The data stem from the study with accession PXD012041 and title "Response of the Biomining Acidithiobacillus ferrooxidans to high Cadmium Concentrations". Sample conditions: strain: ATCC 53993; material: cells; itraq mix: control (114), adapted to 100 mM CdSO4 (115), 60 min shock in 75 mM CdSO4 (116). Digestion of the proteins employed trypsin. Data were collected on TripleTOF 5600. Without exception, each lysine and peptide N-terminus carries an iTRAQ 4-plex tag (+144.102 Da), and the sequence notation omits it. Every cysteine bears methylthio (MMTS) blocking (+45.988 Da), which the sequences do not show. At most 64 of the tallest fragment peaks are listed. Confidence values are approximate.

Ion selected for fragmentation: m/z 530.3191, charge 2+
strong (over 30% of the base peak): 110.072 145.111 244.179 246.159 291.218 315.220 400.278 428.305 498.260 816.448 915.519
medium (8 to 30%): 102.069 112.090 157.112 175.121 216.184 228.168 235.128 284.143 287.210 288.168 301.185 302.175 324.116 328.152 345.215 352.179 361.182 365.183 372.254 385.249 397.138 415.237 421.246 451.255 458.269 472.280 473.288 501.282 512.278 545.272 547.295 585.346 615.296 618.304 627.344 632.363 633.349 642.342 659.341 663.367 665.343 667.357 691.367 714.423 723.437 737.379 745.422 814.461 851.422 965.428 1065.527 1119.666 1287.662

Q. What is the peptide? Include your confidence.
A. VALVTADAR
Chance of being right: 99%
Other possibilities: none found

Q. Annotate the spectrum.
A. immonium R-NH3 (112.090); intact tag (145.111); y1 (175.121); a1 (216.184); b1 (244.179); y2 (246.159); b2 (315.220); y3 (361.182); int(ALVT) (385.249); b3 (428.305); y7 (745.422); y8 (816.448)

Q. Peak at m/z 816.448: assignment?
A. Peak m/z 816.448 -> y8: the last 8 residues (ALVTADAR), charge 1+.

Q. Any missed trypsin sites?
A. None were missed.

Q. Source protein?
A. ATP-dependent Clp protease adapter protein ClpS (clpS, A0A2W1KTF3), residues 81 to 89.

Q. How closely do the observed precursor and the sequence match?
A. Taking 530.3176 as the calculated m/z, the error equals +2.9 ppm.